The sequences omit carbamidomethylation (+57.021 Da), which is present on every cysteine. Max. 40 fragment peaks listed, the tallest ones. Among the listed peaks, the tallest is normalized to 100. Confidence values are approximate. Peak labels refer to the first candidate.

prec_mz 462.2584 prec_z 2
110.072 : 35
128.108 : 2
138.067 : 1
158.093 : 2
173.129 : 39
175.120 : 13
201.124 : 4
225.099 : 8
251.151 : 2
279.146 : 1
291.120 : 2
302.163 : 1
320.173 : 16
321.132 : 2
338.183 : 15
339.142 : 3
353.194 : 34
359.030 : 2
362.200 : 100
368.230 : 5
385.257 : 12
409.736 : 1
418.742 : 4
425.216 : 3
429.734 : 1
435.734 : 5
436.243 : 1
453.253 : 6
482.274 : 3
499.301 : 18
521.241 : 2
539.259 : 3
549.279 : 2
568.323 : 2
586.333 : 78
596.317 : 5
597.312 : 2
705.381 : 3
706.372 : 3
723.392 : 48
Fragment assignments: 175.120 -> y1 +R | 385.257 -> y3 +PL | 499.301 -> y4 +N | 586.333 -> y5 +S | 723.392 -> y6 +H | 362.200 -> y6++ | 418.742 -> y7++ +I | 201.124 -> b2 +SI | 338.183 -> b3 +H | 425.216 -> b4 +S | 539.259 -> b5 +N | 158.093 -> y1-NH3 | 368.230 -> y3-NH3 | 482.274 -> y4-NH3 | 568.323 -> y5-H2O | 705.381 -> y6-H2O | 706.372 -> y6-NH3 | 353.194 -> y6-H2O++ | 409.736 -> y7-H2O++ | 320.173 -> b3-H2O | 173.129 -> a2 | 453.253 -> precursor-H2O++ | 225.099 -> internal HS | 251.151 -> internal IH | 321.132 -> internal HSN-H2O | 339.142 -> internal HSN | 110.072 -> immonium H
Best candidate: SIHSNPLR
Probability: 0.80
Runners-up: SIHSNPIR, probability 0.20
The sequence fits with Ile and with Leu.
Neutral mass: 922.502 Da

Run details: Source organism: Homo sapiens. Fragmentation method: HCD.